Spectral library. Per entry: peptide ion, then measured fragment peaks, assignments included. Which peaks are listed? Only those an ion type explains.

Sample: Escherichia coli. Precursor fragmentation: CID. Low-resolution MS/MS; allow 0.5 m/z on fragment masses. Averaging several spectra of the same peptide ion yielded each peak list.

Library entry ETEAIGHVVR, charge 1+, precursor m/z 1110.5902
751.40	205	y7
752.50	53	y7 13C
837.30	100	b8
838.30	32	b8 13C
936.40	86	b9
937.40	27	b9 13C
981.60	149	y9
982.60	42	y9 13C
1092.50	999	parent-H2O
Reliability: confident

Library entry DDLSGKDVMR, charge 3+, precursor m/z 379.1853
231.10	122	b2
306.20	105	y2
324.80	23	y5(2+)
344.10	91	b3
353.40	192	y6(2+)
453.40	999	y8(2+)
Reliability: confident

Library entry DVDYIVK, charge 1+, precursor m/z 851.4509
330.10	416	b3
359.20	121	y3
465.10	327	a4
493.10	792	b4
494.00	110	b4 13C
522.30	684	y4
523.40	148	y4 13C
606.10	999	b5
607.10	193	b5 13C
687.20	87	b6-H2O
688.30	32	b6-H2O 13C
705.20	360	b6
706.10	71	b6 13C
736.40	423	y6
737.40	90	y6 13C
833.40	290	parent-H2O
Reliability: confident

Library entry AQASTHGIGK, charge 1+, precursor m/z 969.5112
511.30	109	y5
578.30	130	b6-H2O
579.30	24	b6-H2O 13C
596.40	195	b6
635.30	87	b7-H2O
636.30	27	b7-H2O 13C
653.40	267	b7
654.30	52	b7 13C
699.30	84	y7
700.40	33	y7 13C
738.40	228	a8
748.30	230	b8-H2O
749.30	88	b8-H2O 13C
766.50	999	b8
770.40	130	y8
823.40	318	b9
824.40	59	b9 13C
951.40	926	parent-H2O
Reliability: confident